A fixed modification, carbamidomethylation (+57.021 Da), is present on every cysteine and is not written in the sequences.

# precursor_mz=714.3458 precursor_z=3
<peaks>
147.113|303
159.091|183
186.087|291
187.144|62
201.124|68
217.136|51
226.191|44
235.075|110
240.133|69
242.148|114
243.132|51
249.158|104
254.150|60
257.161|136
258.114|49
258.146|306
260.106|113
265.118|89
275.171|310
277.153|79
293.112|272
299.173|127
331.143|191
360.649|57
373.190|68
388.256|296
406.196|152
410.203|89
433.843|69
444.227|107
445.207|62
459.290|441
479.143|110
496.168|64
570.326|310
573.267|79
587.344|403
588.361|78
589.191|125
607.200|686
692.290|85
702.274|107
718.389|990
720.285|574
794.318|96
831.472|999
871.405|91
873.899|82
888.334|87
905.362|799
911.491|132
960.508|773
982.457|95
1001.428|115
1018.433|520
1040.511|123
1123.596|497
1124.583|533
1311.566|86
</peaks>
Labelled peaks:
m/z 147.11: y1
m/z 275.17: y2
m/z 388.26: y3
m/z 459.29: y4
m/z 587.34: y5
m/z 718.39: y6
m/z 831.47: y7
m/z 960.51: y8
m/z 1123.60: y9
m/z 235.08: b2
m/z 479.14: b4
m/z 607.20: b5
m/z 720.29: b6
m/z 905.36: b8
m/z 1018.43: b9
m/z 257.16: y2-H2O
m/z 258.15: y2-NH3
m/z 570.33: y5-NH3
m/z 589.19: b5-H2O
m/z 702.27: b6-H2O
m/z 888.33: b8-NH3
m/z 1001.43: b9-NH3
m/z 692.29: a6
m/z 186.09: int(GQ)
m/z 242.15: int(QI)
m/z 243.13: int(EL)
m/z 249.16: int(LY-CO)
m/z 260.11: int(MQ)
m/z 265.12: int(YE-CO)
m/z 277.15: int(LY)
m/z 293.11: int(YE)
m/z 331.14: int(MQA)
m/z 373.19: int(LMQ)
m/z 406.20: int(LYE)
m/z 444.23: int(LMQA)
Sequence: M[+15.9949]SDEQIGQLYELMQAIQK
Conf.: 99%
Competing matches: none found
Mods: oxidation on M1; Chemical formula: C91H149N23O32S2; Theoretical neutral mass: 2140.0180 Da; Intensity explained: 81%; Bonds covered: 14 of 17; From protein: Succinate dehydrogenase assembly factor 3 (SMACR_04872, A0A8S8ZXZ1); Neutral mass: 2140.016 Da; Residues the ladder does not order: M1-S2, D3-E4, G7-Q8

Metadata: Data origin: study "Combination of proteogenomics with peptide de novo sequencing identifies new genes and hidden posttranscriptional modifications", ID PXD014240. Species: Sordaria macrospora. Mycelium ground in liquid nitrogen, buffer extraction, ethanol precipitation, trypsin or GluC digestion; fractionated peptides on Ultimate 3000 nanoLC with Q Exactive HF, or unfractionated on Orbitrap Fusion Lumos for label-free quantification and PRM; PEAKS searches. Recorded for this sample: strain: R19027 (wild type); genotype: wild type; genome: PRJNA391581; material: mycelium; time: 7 days; medium: BMM liquid medium; method: trypsin digestion, pH 8. The protein sample was treated with trypsin for digestion.